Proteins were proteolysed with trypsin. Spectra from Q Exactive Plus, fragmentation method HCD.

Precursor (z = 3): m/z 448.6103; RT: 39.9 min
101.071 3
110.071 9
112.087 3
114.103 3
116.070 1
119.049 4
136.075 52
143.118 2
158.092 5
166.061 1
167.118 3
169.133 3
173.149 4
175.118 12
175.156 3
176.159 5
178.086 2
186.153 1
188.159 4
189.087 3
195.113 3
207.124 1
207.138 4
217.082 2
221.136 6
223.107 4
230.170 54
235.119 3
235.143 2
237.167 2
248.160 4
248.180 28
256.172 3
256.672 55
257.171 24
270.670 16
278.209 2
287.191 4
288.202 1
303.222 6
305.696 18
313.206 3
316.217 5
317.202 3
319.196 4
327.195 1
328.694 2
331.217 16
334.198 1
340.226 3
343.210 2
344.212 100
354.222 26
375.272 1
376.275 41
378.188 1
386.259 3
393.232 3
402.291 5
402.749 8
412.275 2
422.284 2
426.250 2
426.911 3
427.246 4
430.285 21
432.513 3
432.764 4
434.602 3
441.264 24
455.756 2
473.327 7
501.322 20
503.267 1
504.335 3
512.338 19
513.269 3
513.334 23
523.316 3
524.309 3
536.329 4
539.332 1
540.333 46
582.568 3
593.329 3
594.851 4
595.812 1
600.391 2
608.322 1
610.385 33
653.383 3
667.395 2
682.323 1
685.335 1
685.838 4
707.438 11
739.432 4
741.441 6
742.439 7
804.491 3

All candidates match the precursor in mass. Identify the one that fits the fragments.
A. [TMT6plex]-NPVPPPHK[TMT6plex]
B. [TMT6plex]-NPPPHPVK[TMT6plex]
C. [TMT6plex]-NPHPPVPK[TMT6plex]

A. The b and y ions that match come to 12 for A, 3 for B and 5 for C.

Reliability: 99%
Fragment assignments: immonium H at 110.07; internal PP-CO at 167.12; internal PP at 195.11; internal PH-CO at 207.12; whole tag at 230.17; internal PH at 235.12; y2 2+ at 257.17; y3 2+ at 305.70; a1 at 316.22; b1 at 344.21; y4 2+ at 354.22; y1 at 376.28; y5 2+ at 402.75; b2 at 441.26; a3 at 512.34; y2 at 513.33; b3 at 540.33; y3 at 610.39; y4 at 707.44; y5 at 804.49